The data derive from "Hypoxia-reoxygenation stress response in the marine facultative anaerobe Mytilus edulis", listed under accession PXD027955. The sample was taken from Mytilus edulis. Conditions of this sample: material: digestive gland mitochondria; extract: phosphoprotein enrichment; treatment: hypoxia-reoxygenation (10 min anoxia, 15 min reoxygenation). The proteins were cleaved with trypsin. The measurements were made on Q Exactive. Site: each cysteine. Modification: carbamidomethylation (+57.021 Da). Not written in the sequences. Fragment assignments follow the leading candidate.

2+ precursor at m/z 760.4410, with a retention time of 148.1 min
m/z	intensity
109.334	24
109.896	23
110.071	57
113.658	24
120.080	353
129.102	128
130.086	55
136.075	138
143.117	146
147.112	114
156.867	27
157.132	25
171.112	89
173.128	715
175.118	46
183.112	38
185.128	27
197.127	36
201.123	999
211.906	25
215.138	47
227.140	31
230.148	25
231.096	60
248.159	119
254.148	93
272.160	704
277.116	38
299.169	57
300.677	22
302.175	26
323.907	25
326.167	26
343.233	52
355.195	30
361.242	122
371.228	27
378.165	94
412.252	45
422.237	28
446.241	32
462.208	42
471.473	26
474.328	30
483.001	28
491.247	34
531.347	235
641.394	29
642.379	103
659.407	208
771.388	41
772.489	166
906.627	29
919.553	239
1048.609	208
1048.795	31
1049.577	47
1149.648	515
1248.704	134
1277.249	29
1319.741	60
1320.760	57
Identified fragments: F immonium 120.080 | y1-H2O 129.102 | y1-NH3 130.086 | internal AV-CO 143.117 | y1 147.112 | internal LA-CO 157.132 | internal AV 171.112 | a2 173.128 | b2-H2O 183.112 | internal LA 185.128 | internal LT-H2O 197.127 | b2 201.123 | internal LT 215.138 | y2-H2O 230.148 | internal TE 231.096 | y2 248.159 | b3-H2O 254.148 | b3 272.160 | internal EF 277.116 | internal IQG 299.169 | y3-H2O 343.233 | y3 361.242 | b4 371.228 | internal TEF 378.165 | internal IQGL 412.252 | internal FIQG 446.241 | y4 474.328 | internal TEFI 491.247 | y5 531.347 | y6-H2O 641.394 | y6-NH3 642.379 | y6 659.407 | y7 772.489 | y8 919.553 | y9 1048.609 | y10 1149.648 | y11 1248.704 | y12 1319.741
Rank 1: SLAVTEFIQGLLTK
Est. probability: 0.99
Modifications: none; Chemical formula: C70H118N16O21; Precursor error: +1.1 ppm; Matched intensity: 88%; Bond coverage: 12 of 13; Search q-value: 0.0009; Source protein: Anion exchange protein (MEDL_18514, A0A8S3R5U8); Residues: 164-177; Protein's organism: Mytilus edulis; Cleavage: one end was not made by the enzyme